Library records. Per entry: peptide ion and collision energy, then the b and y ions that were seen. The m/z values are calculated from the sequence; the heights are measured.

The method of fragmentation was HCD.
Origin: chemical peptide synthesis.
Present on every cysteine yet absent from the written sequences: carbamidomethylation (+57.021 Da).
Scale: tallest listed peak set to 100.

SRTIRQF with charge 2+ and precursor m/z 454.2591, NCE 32
166.086:45.83 = y1+
244.140:12.50 = b2+
294.145:4.17 = y2+
307.690:54.15 = b5++
345.188:12.50 = b3+
371.720:29.17 = b6++
410.743:8.33 = y6++
450.246:16.66 = y3+
458.272:29.17 = b4+
563.330:25.00 = y4+
614.373:16.66 = b5+
664.378:100.00 = y5+

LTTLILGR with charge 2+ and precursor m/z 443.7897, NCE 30
175.119:5.00 = y1+
215.139:27.00 = b2+
232.140:11.00 = y2+
286.200:2.00 = y5++
316.187:4.00 = b3+
345.224:31.01 = y3+
429.271:3.00 = b4+
458.309:64.01 = y4+
571.393:37.01 = y5+
672.440:100.00 = y6+
773.488:28.00 = y7+

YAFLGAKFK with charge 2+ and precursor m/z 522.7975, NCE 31
147.113:7.00 = y1+
235.108:85.01 = b2+
294.181:11.00 = y2+
332.213:3.00 = y6++
382.176:42.99 = b3+
405.747:43.99 = y7++
422.276:9.00 = y3+
441.266:16.00 = y8++
493.313:7.00 = y4+
495.260:2.00 = b4+
550.335:100.00 = y5+
623.319:2.00 = b6+
663.419:62.99 = y6+
751.414:1.00 = b7+
810.487:95.02 = y7+
881.524:31.01 = y8+
898.482:2.00 = b8+